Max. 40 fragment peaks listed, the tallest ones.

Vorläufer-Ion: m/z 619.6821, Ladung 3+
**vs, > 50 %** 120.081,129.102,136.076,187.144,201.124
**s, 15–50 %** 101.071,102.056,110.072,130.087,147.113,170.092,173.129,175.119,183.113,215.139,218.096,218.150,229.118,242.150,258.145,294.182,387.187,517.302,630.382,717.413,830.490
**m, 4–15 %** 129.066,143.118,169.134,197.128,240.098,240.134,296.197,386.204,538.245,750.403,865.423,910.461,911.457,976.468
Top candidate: EVIQNSKEVLSLLQEK
Confidence: high, 90%
Next best: n/a
Mods: none
Formula: C81H141N21O28
Precursor mass error: -0.5 ppm
Cleavages seen: 6 of 15
Source protein: Monofunctional C1-tetrahydrofolate synthase, mitochondrial (MTHFD1L, Q6UB35)
Location: 77-92
Taxon: Homo sapiens
Neutral mass: 1856.024 Da
Annotated peaks:
101.071 Q immonium
102.056 a1
129.102 y1-H2O
130.087 y1-NH3
147.113 y1
201.124 a2
229.118 b2
258.145 y2-H2O
386.204 y3-H2O
387.187 y3-NH3
517.302 y4
630.382 y5
717.413 y6
830.490 y7
910.461 b8-H2O

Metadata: The biological source of the sample is Homo sapiens. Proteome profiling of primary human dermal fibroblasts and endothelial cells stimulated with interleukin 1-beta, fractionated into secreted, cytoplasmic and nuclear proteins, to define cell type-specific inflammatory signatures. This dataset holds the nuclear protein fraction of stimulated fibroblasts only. Conditions of this sample: material: fibroblast cells; treatment: interleukin 1-beta; extract: nuclear protein fraction; method: data-dependent LC-MS/MS, Q Exactive, label-free. Digested with trypsin. Fragmented using HCD.